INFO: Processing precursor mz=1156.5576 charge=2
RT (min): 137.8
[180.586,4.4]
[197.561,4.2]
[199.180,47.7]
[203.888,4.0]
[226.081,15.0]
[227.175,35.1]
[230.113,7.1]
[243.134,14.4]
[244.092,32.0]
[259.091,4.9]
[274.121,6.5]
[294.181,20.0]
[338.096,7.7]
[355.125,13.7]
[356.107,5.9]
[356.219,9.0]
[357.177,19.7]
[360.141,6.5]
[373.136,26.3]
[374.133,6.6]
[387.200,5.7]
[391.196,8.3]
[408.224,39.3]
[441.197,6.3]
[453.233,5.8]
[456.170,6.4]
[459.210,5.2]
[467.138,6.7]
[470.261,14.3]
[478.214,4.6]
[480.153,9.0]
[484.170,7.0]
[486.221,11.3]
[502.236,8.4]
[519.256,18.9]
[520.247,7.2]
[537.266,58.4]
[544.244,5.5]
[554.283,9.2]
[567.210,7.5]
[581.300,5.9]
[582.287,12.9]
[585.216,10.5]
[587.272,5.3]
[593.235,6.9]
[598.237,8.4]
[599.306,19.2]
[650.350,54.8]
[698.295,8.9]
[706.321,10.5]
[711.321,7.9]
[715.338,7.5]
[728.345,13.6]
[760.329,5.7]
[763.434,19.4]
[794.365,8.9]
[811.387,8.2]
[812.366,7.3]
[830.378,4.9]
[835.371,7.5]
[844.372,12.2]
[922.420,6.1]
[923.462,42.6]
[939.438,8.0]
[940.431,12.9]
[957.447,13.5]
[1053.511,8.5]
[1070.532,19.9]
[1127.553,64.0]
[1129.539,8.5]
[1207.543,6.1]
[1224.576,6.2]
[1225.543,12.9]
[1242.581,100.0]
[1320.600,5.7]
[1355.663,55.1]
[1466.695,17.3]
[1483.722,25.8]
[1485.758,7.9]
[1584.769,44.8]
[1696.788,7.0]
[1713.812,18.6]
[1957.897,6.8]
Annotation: 294.181 (y2 +FK), 408.224 (y3 +N), 537.266 (y4 +E), 650.350 (y5 +I), 763.434 (y6 +I), 923.462 (y7 +C(cam)), 1127.553 (y9 +GF), 1355.663 (y11 +IN(deam)), 1483.722 (y12 +Q), 1584.769 (y13 +T), 1713.812 (y14 +E), 227.175 (b2 +LL), 356.219 (b3 +E), 470.261 (b4 +N), 599.306 (b5 +E), 728.345 (b6 +E), 957.447 (b8 +TQ), 1070.532 (b9 +I), 1242.581 (b11 +N(deam)G), 391.196 (y3-NH3), 519.256 (y4-H2O), 1466.695 (y12-NH3), 1696.788 (y14-NH3), 453.233 (b4-NH3), 711.321 (b6-NH3), 811.387 (b7-H2O), 812.366 (b7-NH3), 939.438 (b8-H2O), 940.431 (b8-NH3), 1053.511 (b9-NH3), 1224.576 (b11-H2O), 199.180 (a2), 226.081 (internal EN-H2O), 230.113 (internal TQ), 243.134 (internal LE), 244.092 (internal EN), 259.091 (internal EE), 274.121 (internal C(cam)I), 355.125 (internal ENE-H2O), 357.177 (internal LEN), 360.141 (internal EET), 373.136 (internal ENE), 478.214 (internal GFC(cam)I), 480.153 (internal N(deam)GFC(cam)), 486.221 (internal LENE)
Possible peptides:
#1 LLENEETQIN(deam)GFC(cam)IIENFK	very high, 99%
Elemental formula: C102H158N24O35S | Monoisotopic mass: 2311.1042 Da | Bonds covered: 16 of 18 | Protein match: Retinaldehyde-binding protein 1 (RLBP1, P12271)

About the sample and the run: The sample derives from Homo sapiens. The digest was prepared with trypsin. The data come from Orbitrap Fusion Lumos.